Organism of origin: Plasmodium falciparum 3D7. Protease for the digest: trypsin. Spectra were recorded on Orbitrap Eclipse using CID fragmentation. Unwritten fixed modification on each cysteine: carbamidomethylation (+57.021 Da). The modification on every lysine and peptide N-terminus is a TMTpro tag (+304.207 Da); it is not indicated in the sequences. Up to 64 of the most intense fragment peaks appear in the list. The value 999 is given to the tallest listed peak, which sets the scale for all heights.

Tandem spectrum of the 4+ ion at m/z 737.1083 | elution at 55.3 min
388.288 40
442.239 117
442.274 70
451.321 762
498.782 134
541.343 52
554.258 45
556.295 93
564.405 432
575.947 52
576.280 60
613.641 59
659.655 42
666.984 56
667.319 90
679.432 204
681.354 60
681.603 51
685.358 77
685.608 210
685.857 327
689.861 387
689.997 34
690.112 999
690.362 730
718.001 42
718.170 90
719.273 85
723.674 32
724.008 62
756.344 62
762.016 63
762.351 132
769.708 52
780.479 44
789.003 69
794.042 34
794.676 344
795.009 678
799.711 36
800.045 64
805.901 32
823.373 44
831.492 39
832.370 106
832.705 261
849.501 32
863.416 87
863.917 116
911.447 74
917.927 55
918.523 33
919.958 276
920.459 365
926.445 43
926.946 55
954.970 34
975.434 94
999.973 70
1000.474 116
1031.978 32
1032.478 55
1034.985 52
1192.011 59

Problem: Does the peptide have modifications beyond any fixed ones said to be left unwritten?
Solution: Yes, namely phosphorylation on S15.

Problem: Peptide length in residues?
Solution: The peptide has 19 residues.

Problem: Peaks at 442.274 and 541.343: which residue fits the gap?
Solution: Subtraction gives 99.069, which matches the residue mass of valine (V) (99.068).

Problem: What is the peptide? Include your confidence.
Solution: HVNNNLDNNRDDICS(ph)TDLK
Estimated probability: 0.95
Alternatives: -

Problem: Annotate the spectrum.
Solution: y1 = 451.321, y2 = 564.405, y3 = 679.432, y4 = 780.479, y6(2+) = 554.258, y12(2+) = 917.927, y13(2+) = 975.434, y14(2+) = 1031.978, b1 = 442.274, b2 = 541.343, b5(2+) = 442.239, b6(2+) = 498.782, b7(2+) = 556.295, b11(2+) = 805.901, b12(2+) = 863.416, b12(3+) = 575.947, b13(2+) = 919.958, b13(3+) = 613.641, b14(2+) = 999.973, b14(3+) = 666.984, b17(3+) = 794.676, b18(3+) = 832.370, y5-H3PO4 = 849.501, y13-H3PO4(2+) = 926.445, b13-NH3(2+) = 911.447, b12(3+) 13C = 576.280, b14(3+) 13C = 667.319, b17(3+) 13C = 795.009, b18(3+) 13C = 832.705, b12(2+) 13C = 863.917, b13(2+) 13C = 920.459, y13-H3PO4(2+) 13C = 926.946, b14(2+) 13C = 1000.474, y14(2+) 13C = 1032.478

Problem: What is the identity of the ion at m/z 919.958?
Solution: That peak, m/z 919.958, is b13(2+): the first 13 residues (HVNNNLDNNRDDI), charge 2+.

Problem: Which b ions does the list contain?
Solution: b1, b2, b5, b6, b7, b11, b12, b13, b14, b17 and b18.

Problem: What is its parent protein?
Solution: Uncharacterized protein (PF3D7_1121100, Q8IIF6), residues 643 to 661.

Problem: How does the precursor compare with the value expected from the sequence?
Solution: Calculated m/z 737.1072 implies an error of +1.5 ppm.